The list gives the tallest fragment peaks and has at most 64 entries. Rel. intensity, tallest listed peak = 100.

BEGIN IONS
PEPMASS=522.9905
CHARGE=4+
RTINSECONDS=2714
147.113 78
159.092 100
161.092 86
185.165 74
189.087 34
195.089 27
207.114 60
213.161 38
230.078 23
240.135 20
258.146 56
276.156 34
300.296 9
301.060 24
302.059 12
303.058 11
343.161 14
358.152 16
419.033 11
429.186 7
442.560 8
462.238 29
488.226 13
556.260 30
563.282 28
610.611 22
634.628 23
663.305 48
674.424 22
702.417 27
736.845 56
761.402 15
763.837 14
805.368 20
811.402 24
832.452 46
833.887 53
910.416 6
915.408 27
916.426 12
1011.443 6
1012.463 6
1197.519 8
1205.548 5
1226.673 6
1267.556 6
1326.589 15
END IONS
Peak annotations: 147.113 is y1 +K | 276.156 is y2 +E | 462.238 is y3 +W | 563.282 is y4 +T | 811.402 is y6 +TF | 663.305 is y11(2+) | 736.845 is y12(2+) +F | 805.368 is y13(2+) +H | 833.887 is y14(2+) +G | 556.260 is y14(3+) | 915.408 is y15(2+) +Y | 610.611 is y15(3+) | 189.087 is b2 +TS | 763.837 is b14(2+) | 258.146 is y2-H2O | 161.092 is a2 | 195.089 is internal GH | 358.152 is internal YGH | 429.186 is internal AYGH | 159.092 is Imm-W
Candidate sequences:
#1 TSAYGHFGREGDTFTWEK | very strong
Modified residues: none
Mass error: -0.4 ppm
Bond coverage: 11 of 17
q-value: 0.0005
From protein: S-adenosylmethionine synthase (PF3D7_0922200, Q7K6A4)
Location: 372-389

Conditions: Organism: Plasmodium falciparum 3D7. Conditions of this sample: strain: 3D7. The peptides come from proteins digested with trypsin. Acquisition details: instrument Q Exactive HF-X, fragmentation HCD.